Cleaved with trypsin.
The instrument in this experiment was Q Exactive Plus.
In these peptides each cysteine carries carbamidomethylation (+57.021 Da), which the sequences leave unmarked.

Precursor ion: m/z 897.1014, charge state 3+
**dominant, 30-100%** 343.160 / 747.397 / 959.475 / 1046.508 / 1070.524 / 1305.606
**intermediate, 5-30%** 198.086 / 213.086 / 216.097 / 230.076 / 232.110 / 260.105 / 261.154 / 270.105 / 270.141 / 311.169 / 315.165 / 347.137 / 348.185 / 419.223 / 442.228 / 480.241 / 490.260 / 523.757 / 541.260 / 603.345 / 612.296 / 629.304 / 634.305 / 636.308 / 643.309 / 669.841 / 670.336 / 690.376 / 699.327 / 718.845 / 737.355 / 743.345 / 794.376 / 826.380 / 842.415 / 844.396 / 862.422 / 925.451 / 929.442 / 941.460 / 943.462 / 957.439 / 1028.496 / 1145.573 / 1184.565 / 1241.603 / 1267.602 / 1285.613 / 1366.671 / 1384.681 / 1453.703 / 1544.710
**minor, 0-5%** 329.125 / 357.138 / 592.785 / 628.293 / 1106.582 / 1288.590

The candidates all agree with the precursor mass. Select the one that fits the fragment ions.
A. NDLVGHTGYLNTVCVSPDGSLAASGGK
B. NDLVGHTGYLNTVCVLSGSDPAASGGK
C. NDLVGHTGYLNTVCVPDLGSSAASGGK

It is A, NDLVGHTGYLNTVCVSPDGSLAASGGK. Counting the matched b and y ions gives 28 for A, 22 for B and 22 for C.

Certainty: almost certain
Matched peaks: 959.475 is y11 | 1046.508 is y12 | 1305.606 is y14 | 343.160 is b3 | 747.397 is y9 | 1070.524 is b10 | 957.439 is b9 | 490.260 is y6 | 634.305 is b12-H2O(2+) | 1145.573 is y13 | 419.223 is y5 | 232.110 is VC-CO internal | 348.185 is y4 | 230.076 is b2 | 1184.565 is b11 | 1267.602 is b12-H2O | 643.309 is b12(2+) | 480.241 is y11(2+) | 862.422 is y10 | 260.105 is VC internal | 347.137 is CVS internal | 1285.613 is b12 | 198.086 is NT-H2O internal | 1384.681 is b13 | 603.345 is y7 | 442.228 is b4 | 1366.671 is b13-H2O | 216.097 is NT internal | 636.308 is b6 | 737.355 is b7 | 261.154 is y3 | 523.757 is y12(2+) | 941.460 is y11-H2O | 690.376 is y8 | 1028.496 is y12-H2O | 315.165 is a3 | 794.376 is b8 | 929.442 is a9 | 541.260 is PDGSLA internal | 213.086 is PD internal | 270.105 is PDG internal | 1544.710 is b14 | 1288.590 is y14-NH3 | 357.138 is SPDG internal | 329.125 is CVS-H2O internal | 592.785 is b11(2+)